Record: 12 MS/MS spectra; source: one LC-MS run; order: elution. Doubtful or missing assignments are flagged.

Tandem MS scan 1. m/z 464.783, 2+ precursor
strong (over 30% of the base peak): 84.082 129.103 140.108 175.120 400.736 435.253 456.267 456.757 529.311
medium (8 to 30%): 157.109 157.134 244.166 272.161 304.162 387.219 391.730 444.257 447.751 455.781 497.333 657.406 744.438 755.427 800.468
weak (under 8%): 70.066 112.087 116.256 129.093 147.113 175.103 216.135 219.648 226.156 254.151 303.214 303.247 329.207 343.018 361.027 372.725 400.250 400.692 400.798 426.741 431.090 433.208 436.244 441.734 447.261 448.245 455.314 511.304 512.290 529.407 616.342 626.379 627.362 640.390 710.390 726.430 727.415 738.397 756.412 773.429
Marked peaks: y1 +K 147.11 | y2 +R 303.21 | y4 +PE 529.31 | y5 +K 657.41 | y5²⁺ 329.21 | y6 +S 744.44 | y6²⁺ 372.73 | b2 +K[+56.0262]S 272.16 | b6²⁺ 391.73 | y1-H2O 129.10 | y4-H2O 511.30 | y6-H2O 726.43 | y6-NH3 727.42 | b2-H2O 254.15 | a1 157.13 | a2 244.17 | prec-H2O²⁺ 455.78 | prec-NH3²⁺ 456.27 | immonium P 70.07 | immonium K-NH3 84.08 | immonium R-NH3 112.09
Top hit: K[+56.0262]SKPERK
Confidence: 0.85
Runners-up: another sequence or form 0.15

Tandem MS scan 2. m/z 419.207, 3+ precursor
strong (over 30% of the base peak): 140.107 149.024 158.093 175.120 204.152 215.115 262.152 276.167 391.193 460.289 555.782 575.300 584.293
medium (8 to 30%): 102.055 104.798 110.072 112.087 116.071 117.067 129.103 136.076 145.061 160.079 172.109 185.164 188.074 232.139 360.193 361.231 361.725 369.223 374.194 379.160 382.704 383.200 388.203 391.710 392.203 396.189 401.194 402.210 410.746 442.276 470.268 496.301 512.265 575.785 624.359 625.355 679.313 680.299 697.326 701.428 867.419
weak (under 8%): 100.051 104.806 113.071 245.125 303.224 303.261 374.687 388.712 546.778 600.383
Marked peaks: y1 +R 175.12 | y2 +S 262.15 | y3 +E 391.19 | y6 +YEK[+56.0262] 867.42 | y7²⁺ +R 512.27 | y8²⁺ +S 555.78 | y9²⁺ +G 584.29 | b2 +SG 145.06 | b6 680.30 | y1-NH3 158.09 | y2-NH3 245.13 | y8-H2O²⁺ 546.78 | y9-NH3²⁺ 575.79 | a2 117.07 | immonium E 102.06 | immonium R-NH3 112.09 | immonium Y 136.08
Top hit: SGSRYEK[+56.0262]ESR with an M+1 precursor
Confidence: 0.90

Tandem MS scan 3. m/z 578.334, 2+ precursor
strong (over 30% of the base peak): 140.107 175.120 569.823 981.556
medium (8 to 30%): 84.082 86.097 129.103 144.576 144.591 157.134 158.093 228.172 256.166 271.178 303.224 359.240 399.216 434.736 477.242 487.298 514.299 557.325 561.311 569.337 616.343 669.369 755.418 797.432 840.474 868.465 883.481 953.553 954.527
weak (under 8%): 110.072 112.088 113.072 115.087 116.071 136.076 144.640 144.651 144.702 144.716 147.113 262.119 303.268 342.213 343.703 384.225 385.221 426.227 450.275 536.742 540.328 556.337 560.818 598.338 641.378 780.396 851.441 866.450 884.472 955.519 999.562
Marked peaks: y1 +R 175.12 | y3 +AI 359.24 | y4 +Q 487.30 | y5 +E 616.34 | b2 +K[+56.0262]A 256.17 | b3 +Q 384.23 | b4 +R 540.33 | b5 +E 669.37 | b6 +Q 797.43 | b6²⁺ 399.22 | b7 +A 868.47 | b7²⁺ 434.74 | b8 +I 981.56 | y1-NH3 158.09 | y2-NH3 271.18 | y3-NH3 342.21 | y5-H2O 598.34 | y6-NH3 755.42 | y7-NH3 883.48 | b6-NH3 780.40 | b7-NH3 851.44 | b7-NH3²⁺ 426.23 | a1 157.13 | a2 228.17 | a5 641.38 | a7 840.47 | a8 953.55 | prec-H2O²⁺ 569.34 | prec-NH3²⁺ 569.82 | immonium L/I 86.10 | immonium R-NH3 112.09
Top hit: K[+56.0262]AQREQAIR
Confidence: 0.85
Runners-up: [+56.0262]-KAQREQAIR 0.05

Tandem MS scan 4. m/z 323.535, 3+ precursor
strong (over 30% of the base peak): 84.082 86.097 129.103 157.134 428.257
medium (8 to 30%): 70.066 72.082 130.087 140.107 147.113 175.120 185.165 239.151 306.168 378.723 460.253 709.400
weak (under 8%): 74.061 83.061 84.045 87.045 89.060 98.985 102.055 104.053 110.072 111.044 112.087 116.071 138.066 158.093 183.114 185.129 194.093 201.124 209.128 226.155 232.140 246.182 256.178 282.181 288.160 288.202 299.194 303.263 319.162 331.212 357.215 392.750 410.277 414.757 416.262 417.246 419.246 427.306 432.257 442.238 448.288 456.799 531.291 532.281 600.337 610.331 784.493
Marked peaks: y1 +K 147.11 | y1²⁺ 74.06 | y3 +GD 319.16 | y5 +PK[+56.0262] 600.34 | y6²⁺ +R 378.72 | y7²⁺ +V 428.26 | y1-H2O 129.10 | y1-NH3 130.09 | a2 185.17 | immonium P 70.07 | immonium V 72.08 | immonium K-NH3 84.08 | immonium L/I 86.10 | immonium R-NH3 112.09
Top hit: LVRPK[+56.0262]GDK
Confidence: 0.85
Runners-up: another sequence or form 0.15

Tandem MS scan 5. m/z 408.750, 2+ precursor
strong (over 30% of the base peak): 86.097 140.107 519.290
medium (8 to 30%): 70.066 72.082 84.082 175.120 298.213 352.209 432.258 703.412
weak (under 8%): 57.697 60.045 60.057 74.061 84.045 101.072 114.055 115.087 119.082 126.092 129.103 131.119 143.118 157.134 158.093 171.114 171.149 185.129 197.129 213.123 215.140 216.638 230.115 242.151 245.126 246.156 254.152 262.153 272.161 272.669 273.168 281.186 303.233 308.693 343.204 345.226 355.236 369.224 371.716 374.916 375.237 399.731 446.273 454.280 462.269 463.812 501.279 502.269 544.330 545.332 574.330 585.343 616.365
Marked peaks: y1 +R 175.12 | y2 +S 262.15 | y3 +L 375.24 | y4 +S 462.27 | y5 +G 519.29 | y6 +K[+56.0262] 703.41 | y6²⁺ 352.21 | b2 +LK[+56.0262] 298.21 | b3 +G 355.24 | y1-NH3 158.09 | y2-NH3 245.13 | y5-H2O 501.28 | y5-NH3 502.27 | y6-H2O²⁺ 343.20 | b2-NH3 281.19 | b4-NH3²⁺ 213.12 | internal K[+56.0262]G 242.15 | immonium S 60.05 | immonium L/I 86.10
Top hit: LK[+56.0262]GSLSR
Confidence: 0.90

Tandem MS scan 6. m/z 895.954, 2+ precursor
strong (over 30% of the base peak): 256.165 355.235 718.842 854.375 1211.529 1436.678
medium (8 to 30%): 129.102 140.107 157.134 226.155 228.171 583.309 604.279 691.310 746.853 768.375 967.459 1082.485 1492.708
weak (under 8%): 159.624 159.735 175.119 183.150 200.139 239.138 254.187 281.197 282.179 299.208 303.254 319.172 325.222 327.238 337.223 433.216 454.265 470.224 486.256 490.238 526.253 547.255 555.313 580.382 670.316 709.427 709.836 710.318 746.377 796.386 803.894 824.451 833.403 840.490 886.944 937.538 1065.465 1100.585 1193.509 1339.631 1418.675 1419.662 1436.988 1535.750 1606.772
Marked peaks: y1 +R 175.12 | y3 +GS 319.17 | y5 +GG 433.22 | y6 +G 490.24 | y7 +G 547.26 | y8 +G 604.28 | y9 +S 691.31 | y10 +Y 854.38 | y11 +I 967.46 | y12 +D 1082.49 | y13 +E 1211.53 | y14 +K 1339.63 | y14²⁺ 670.32 | y15 +P 1436.68 | y15²⁺ 718.84 | y16 +V 1535.75 | y16²⁺ 768.38 | y17 +A 1606.77 | y17²⁺ 803.89 | b2 +K[+56.0262]A 256.17 | b3 +V 355.24 | b5 +PK 580.38 | b6 +E 709.43 | b7 +D 824.45 | b8 +I 937.54 | y12-NH3 1065.47 | y13-H2O 1193.51 | y15-H2O 1418.68 | y15-NH3 1419.66 | y15-H2O²⁺ 709.84 | b2-NH3 239.14 | b3-H2O 337.22 | a1 157.13 | a2 228.17 | a3 327.24 | prec-H2O²⁺ 886.94 | internal PK 226.16 | internal VPK 325.22 | internal VPKE 454.27 | internal PKED 470.22 | internal KEDI 486.26 | internal PKEDI 583.31 | internal PKEDIY 746.38
Top hit: K[+56.0262]AVPKEDIYSGGGGGGSR
Confidence: 0.80
Runners-up: [+56.0262]-KAVPKEDIYSGGGGGGSR 0.05

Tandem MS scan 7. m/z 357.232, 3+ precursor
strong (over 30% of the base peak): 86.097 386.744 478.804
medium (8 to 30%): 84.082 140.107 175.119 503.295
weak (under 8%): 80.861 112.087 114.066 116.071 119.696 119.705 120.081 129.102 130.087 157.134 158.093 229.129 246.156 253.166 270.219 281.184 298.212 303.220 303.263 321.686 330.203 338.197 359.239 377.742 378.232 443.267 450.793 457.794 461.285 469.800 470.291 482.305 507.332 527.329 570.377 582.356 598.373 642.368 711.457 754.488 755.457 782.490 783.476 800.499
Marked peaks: y1 +R 175.12 | y2 +A 246.16 | y3 +L 359.24 | y5 +GS 503.30 | y6²⁺ +R 330.20 | y7²⁺ +I 386.74 | y8²⁺ +K[+56.0262] 478.80 | b2 +LK[+56.0262] 298.21 | b6 711.46 | y1-NH3 158.09 | y2-NH3 229.13 | y6-NH3 642.37 | y6-NH3²⁺ 321.69 | y7-NH3 755.46 | y7-H2O²⁺ 377.74 | y7-NH3²⁺ 378.23 | y8-H2O²⁺ 469.80 | y8-NH3²⁺ 470.29 | b2-NH3 281.18 | a2 270.22 | immonium L/I 86.10 | immonium R-NH3 112.09
Top hit: LK[+56.0262]IRGSLAR
Confidence: 0.90

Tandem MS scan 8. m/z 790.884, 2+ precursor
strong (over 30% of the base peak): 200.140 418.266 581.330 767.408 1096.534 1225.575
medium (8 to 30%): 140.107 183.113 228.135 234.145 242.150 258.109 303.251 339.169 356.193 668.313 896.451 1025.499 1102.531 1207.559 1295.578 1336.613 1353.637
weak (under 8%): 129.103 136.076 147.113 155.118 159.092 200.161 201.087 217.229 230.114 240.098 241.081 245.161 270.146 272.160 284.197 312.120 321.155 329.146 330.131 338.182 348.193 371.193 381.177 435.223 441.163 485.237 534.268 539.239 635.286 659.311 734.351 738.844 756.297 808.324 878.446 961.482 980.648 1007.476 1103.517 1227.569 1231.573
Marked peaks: y1 +K 147.11 | y2 +S 234.15 | y3 +K[+56.0262] 418.27 | y4 +Y 581.33 | y5 +W 767.41 | y6 +E 896.45 | y7 +E 1025.50 | y8 +A 1096.53 | y9 +E 1225.58 | y10 +Q 1353.64 | b2 +NL 228.14 | b3 +Q 356.19 | b4 +E 485.24 | y1-H2O 129.10 | y6-H2O 878.45 | y7-H2O 1007.48 | y9-H2O 1207.56 | y10-NH3 1336.61 | y10-H2O²⁺ 668.31 | b3-H2O 338.18 | b3-NH3 339.17 | a2 200.14 | internal EA 201.09 | internal QE-CO 230.11 | internal QE-H2O 240.10 | internal LQ 242.15 | internal QE 258.11 | internal K[+56.0262]S 272.16 | internal EAE-H2O 312.12 | internal QEA 329.15 | internal EAE 330.13 | internal YK[+56.0262] 348.19 | internal LQE 371.19 | internal YK[+56.0262]S 435.22 | internal WYK[+56.0262] 534.27 | immonium Y 136.08 | immonium W 159.09
Top hit: NLQEAEEWYK[+56.0262]SK
Confidence: 0.90

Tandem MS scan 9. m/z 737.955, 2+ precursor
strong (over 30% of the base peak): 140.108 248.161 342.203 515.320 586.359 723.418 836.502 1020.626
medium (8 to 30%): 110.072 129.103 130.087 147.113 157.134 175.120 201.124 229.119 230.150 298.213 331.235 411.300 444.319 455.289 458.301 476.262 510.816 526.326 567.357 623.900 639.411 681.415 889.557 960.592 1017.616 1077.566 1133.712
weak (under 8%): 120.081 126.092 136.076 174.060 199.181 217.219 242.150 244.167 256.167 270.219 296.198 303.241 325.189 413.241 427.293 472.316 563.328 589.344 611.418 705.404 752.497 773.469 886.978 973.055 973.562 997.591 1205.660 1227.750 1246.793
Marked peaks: y1 +K 147.11 | y2 +T 248.16 | y4 +PI 458.30 | y5 +G 515.32 | y6 +A 586.36 | y7 +H 723.42 | y8 +I 836.50 | y9 +K[+56.0262] 1020.63 | y9²⁺ 510.82 | y10 +L 1133.71 | y10²⁺ 567.36 | y11 +I 1246.79 | y11²⁺ 623.90 | y12²⁺ +D 681.42 | b2 +LD 229.12 | b3 +I 342.20 | b4 +L 455.29 | b5 +K[+56.0262] 639.41 | b6 +I 752.50 | b7 +H 889.56 | b8 +A 960.59 | b9 +G 1017.62 | b11 +PI 1227.75 | y1-H2O 129.10 | y1-NH3 130.09 | y2-H2O 230.15 | y7-H2O 705.40 | a2 201.12 | a4 427.29 | a5 611.42 | internal LK[+56.0262]-CO 270.22 | internal LK[+56.0262] 298.21 | internal ILK[+56.0262] 411.30 | internal DILK[+56.0262] 526.33 | immonium H 110.07
Top hit: LDILK[+56.0262]IHAGPITK
Confidence: 0.90

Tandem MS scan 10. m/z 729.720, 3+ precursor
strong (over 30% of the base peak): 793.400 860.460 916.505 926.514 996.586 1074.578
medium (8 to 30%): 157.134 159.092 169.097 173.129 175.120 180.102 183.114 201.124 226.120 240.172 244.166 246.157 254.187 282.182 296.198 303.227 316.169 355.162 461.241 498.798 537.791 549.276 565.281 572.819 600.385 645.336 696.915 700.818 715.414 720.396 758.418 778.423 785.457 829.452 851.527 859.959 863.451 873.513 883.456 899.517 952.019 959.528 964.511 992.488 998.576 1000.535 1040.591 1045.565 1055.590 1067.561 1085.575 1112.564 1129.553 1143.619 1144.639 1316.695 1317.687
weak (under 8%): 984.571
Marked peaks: y1 +R 175.12 | y4 +PNY 549.28 | y6 +PF 793.40 | y8 +PK[+56.0262] 1074.58 | y8²⁺ 537.79 | y12²⁺ 778.42 | y13²⁺ +Y 859.96 | y14²⁺ +I 916.51 | y15²⁺ +A 952.02 | y16²⁺ +P 1000.54 | b4 355.16 | b10 1112.56 | internal PAI 282.18 | y13²⁺ 13C 860.46
Top hit: GEPAIYRPLDPK[+56.0262]PFPNYR with an M+1 precursor
Confidence: 0.90

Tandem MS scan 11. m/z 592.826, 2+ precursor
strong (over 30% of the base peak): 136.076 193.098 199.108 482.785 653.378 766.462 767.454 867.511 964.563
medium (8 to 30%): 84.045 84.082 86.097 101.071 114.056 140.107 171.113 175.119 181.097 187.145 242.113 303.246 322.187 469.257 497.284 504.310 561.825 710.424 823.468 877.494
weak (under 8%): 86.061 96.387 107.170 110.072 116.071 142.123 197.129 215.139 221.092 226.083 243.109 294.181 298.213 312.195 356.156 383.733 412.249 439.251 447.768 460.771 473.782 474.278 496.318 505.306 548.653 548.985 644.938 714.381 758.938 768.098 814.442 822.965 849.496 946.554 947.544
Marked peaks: y1 +R 175.12 | y2 +F 322.19 | y3 +F 469.26 | y4 +K[+56.0262] 653.38 | y5 +I 766.46 | y5²⁺ 383.73 | y6 +T 867.51 | y7 +P 964.56 | y7²⁺ 482.79 | b2 +GY 221.09 | y6-H2O 849.50 | y7-H2O 946.55 | y7-NH3 947.54 | y7-H2O²⁺ 473.78 | a2 193.10 | internal PT-CO 171.11 | internal PT-H2O 181.10 | internal TI-CO 187.15 | internal TI-H2O 197.13 | internal PT 199.11 | internal TI 215.14 | internal PTI-H2O 294.18 | internal IK[+56.0262] 298.21 | internal PTI 312.20 | immonium L/I 86.10 | immonium Y 136.08
Top hit: GYPTIK[+56.0262]FFR
Confidence: 0.90

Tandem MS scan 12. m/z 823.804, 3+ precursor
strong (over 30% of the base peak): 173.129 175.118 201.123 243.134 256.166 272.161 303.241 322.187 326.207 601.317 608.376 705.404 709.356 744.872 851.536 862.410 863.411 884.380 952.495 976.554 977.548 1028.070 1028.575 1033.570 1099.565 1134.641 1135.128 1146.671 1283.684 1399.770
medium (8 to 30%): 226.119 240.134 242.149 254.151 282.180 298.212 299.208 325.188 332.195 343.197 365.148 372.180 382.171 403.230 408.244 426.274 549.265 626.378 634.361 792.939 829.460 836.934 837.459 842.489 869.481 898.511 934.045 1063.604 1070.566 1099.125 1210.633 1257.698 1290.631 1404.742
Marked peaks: y3 +QGK 332.20 | y4 +A 403.23 | y9 1028.58 | y12 +SAA 1257.70 | y14 +AA 1399.77 | y17²⁺ +LVK[+56.0262] 898.51 | y18²⁺ +A 934.05 | y19²⁺ +S 977.55 | y20²⁺ +T 1028.07 | y21²⁺ +A 1063.60 | y22²⁺ +A 1099.13 | y23²⁺ +A 1134.64 | b2 +SI 201.12 | b3 +A 272.16 | b4 +A 343.20 | b21²⁺ 1033.57 | b3-H2O 254.15 | b4-H2O 325.19 | a2 173.13 | internal IAA 256.17 | internal VK[+56.0262]AA 426.27
Top hit: SIAAATSALVK[+56.0262]AASAAQRELVAQGK with an M+1 precursor
Confidence: 0.90

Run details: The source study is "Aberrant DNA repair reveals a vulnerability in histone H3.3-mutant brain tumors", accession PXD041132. Sample from Homo sapiens. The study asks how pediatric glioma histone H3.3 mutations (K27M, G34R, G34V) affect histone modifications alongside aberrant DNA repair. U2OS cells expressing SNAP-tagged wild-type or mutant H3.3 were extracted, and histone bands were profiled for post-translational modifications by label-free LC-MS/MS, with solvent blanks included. Sample conditions: strain: U2OS; material: cells (histone gel bands from total extract). The protease used was trypsin. Fragmentation by HCD; spectra measured on Q Exactive HF.